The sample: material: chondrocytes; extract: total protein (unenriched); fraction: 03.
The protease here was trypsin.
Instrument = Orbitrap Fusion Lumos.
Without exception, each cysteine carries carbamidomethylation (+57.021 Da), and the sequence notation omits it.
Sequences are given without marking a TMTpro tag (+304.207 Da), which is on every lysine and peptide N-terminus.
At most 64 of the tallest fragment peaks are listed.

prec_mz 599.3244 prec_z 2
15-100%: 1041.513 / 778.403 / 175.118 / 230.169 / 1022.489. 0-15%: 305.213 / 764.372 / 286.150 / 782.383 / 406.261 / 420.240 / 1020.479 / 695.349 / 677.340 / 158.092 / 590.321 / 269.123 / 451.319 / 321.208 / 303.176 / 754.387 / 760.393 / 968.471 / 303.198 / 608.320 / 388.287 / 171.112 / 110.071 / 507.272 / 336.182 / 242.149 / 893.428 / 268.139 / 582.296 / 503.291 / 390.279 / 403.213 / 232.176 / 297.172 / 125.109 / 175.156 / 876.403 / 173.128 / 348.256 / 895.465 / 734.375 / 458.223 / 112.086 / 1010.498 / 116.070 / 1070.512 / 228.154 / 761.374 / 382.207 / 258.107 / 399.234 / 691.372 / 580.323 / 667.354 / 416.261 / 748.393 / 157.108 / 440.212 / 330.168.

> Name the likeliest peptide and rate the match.
DSTSSLQR
ID confidence: 99%

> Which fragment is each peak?
112.086  imm(R-NH3)
157.108  y1-H2O
158.092  y1-NH3
175.118  y1
286.150  y2-NH3
303.176  y2
305.213  whole tag
399.234  y3-NH3
416.261  y3
420.240  b1
503.291  y4
507.272  b2
580.323  a3
590.321  y5
608.320  b3
667.354  a4
677.340  b4-H2O
691.372  y6
695.349  b4
754.387  a5
760.393  y7-H2O
761.374  y7-NH3
764.372  b5-H2O
778.403  y7
782.383  b5
895.465  b6